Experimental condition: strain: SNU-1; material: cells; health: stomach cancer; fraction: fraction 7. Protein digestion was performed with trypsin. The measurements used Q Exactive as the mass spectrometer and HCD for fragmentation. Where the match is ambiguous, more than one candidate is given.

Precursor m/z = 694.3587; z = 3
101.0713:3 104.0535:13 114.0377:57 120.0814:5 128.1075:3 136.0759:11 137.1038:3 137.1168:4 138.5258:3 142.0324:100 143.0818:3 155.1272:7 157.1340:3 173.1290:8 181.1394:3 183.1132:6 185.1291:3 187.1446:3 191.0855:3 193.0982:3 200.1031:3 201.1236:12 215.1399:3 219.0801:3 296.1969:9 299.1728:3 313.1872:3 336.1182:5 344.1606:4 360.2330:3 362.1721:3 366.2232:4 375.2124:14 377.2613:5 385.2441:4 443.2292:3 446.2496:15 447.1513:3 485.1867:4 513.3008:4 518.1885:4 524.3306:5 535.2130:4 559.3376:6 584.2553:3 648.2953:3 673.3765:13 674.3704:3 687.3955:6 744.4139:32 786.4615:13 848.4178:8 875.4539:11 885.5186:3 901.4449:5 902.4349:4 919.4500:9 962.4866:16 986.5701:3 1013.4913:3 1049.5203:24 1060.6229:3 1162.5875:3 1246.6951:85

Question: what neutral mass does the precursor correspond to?
2080.054 Da, where the mass equals 3 times (m/z − 1.00728).

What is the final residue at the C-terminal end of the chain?
Lysine, written K.

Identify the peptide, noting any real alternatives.
1. VTIAQGYDALSSMANIAGYK[+8.0142] - 0.90

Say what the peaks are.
{"155.1272": "y1", "375.2124": "y3", "446.2496": "y4", "559.3376": "y5", "673.3765": "y6", "744.4139": "y7", "875.4539": "y8", "962.4866": "y9", "1049.5203": "y10", "201.1236": "b2", "385.2441": "b4", "513.3008": "b5", "848.4178": "b8", "919.4500": "b9", "137.1168": "y1-H2O", "183.1132": "b2-H2O", "296.1969": "b3-H2O", "901.4449": "b9-H2O", "902.4349": "b9-NH3", "173.1290": "a2", "299.1728": "int ANI", "313.1872": "int IAQ", "336.1182": "int GYD", "101.0713": "Q immonium", "104.0535": "M immonium", "136.0759": "Y immonium"}